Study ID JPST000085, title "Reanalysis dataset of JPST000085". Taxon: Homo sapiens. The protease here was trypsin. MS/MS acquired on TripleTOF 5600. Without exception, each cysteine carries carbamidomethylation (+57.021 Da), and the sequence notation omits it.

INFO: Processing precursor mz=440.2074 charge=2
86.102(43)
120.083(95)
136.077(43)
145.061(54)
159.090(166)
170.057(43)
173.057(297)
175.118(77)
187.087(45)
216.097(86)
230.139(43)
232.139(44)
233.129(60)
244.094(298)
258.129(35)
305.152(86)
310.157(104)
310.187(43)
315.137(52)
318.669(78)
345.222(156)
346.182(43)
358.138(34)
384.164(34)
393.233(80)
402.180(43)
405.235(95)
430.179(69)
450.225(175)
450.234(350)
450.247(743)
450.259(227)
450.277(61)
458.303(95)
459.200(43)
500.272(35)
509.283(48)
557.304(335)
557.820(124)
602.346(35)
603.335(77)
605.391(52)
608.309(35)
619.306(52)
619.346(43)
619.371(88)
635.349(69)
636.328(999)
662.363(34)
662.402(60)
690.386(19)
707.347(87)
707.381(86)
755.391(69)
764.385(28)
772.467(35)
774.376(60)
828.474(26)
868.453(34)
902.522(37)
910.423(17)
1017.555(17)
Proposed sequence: DGAWGAFR
Estimated confidence: 95%
Chemical formula: C40H54N12O11; Precursor error: -3.7 ppm; Share of listed intensity explained: 49%; Cleavages seen: 6 of 7; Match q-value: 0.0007; Protein: Fatty acid synthase (FASN, P49327); Location: 1508-1515; Protein's organism: Homo sapiens; Order not fixed by the main ion series: A6-F7
Peak identities: 175.118 (y1), 393.233 (y3), 450.247 (y4), 636.328 (y5), 318.669 (y5(2+)), 764.385 (y7), 173.057 (b2), 244.094 (b3), 430.179 (b4), 619.306 (y5-NH3), 310.157 (y5-NH3(2+)), 145.061 (a2), 216.097 (a3), 402.180 (a4), 120.083 (F immonium), 159.090 (W immonium)